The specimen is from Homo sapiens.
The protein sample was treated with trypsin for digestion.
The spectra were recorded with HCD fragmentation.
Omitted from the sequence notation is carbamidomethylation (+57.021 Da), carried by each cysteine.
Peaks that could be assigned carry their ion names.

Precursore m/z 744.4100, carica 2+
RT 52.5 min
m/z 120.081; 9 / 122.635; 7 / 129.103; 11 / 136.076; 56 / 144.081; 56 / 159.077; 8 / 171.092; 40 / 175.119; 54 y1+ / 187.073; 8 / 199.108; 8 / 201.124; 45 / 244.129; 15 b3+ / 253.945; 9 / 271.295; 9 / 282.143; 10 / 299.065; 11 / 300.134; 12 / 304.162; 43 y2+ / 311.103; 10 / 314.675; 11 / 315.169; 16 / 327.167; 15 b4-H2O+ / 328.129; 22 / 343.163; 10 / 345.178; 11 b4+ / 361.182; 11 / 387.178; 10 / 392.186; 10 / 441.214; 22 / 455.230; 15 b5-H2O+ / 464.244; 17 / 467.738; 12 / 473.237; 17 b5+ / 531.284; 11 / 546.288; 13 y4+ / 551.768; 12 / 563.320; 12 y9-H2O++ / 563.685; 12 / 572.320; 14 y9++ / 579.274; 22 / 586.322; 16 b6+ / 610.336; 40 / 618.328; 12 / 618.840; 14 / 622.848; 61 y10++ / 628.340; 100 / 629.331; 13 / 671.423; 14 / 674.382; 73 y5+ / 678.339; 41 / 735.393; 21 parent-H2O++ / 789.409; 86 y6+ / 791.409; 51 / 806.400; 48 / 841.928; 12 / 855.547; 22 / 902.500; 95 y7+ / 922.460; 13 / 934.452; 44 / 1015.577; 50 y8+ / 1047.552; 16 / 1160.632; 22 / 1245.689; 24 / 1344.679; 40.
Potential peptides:
* SGVTQLIDKLEER (prob. 0.99)
Chemical formula: C63H110N18O23; Calculated monoisotopic mass: 1486.7991 Da; Precursor error: +4.2 ppm; Share of listed intensity explained: 37%; Cleavages seen: 9 of 12; From protein: CDK5 and ABL1 enzyme substrate 2 (CABLES2, Q9BTV7); Protein positions: 425-437; Taxon: Homo sapiens; Measured neutral mass: 1486.805 Da; Stretches of unproven order: S1-V3, L10-E11